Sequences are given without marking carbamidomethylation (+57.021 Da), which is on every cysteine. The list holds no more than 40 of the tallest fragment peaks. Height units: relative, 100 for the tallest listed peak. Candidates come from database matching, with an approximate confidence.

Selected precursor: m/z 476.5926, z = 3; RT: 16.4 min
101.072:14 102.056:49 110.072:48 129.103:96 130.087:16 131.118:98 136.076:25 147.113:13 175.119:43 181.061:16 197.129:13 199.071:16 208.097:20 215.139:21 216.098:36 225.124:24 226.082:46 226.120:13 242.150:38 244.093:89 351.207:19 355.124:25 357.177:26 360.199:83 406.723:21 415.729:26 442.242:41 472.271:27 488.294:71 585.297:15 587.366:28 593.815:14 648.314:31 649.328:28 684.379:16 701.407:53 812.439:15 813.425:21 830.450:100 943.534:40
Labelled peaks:
175.119 y1 +R
360.199 y3 +GQ
488.294 y4 +K
587.366 y5 +V
701.407 y6 +N
351.207 y6^2
830.450 y7 +E
415.729 y7^2
943.534 y8 +I
472.271 y8^2
593.815 y10^2 +NE
242.150 b2 +LQ
684.379 y6-NH3
812.439 y7-H2O
813.425 y7-NH3
406.723 y7-H2O^2
585.297 y10-NH3^2
649.328 y11-NH3^2
225.124 b2-NH3
216.098 NE-CO internal
226.082 NE-H2O internal
244.093 NE internal
357.177 NEI internal
101.072 Imm-Q
102.056 Imm-E
Interpretation: LQNEIENVKGQR - 99%
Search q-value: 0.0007; Order taken from the database: L1-Q2, N3-E4, G10-Q11

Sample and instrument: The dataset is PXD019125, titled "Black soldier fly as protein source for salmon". Sampled organism(s): Salmo salar. Recorded for this sample: material: skin mucus; time: 7 weeks of feeding. Proteolysis was carried out with trypsin. The fragmentation method was HCD, and the measurements were made on Q Exactive.